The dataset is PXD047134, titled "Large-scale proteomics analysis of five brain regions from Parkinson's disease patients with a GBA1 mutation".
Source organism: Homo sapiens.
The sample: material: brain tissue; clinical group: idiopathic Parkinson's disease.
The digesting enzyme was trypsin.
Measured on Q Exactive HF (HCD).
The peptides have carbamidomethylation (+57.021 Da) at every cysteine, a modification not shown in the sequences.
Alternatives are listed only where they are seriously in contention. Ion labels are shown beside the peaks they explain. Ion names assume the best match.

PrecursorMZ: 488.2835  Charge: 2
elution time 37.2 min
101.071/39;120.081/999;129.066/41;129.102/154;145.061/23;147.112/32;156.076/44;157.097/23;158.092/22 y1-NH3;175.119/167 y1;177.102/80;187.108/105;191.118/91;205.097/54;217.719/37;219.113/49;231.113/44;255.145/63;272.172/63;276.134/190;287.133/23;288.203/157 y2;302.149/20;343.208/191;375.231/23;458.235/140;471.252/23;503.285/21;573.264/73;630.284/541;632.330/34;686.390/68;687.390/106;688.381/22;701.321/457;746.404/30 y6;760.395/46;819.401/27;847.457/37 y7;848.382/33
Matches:
1. KTENSKLR (prob. 70%)
Neutral mass: 974.552 Da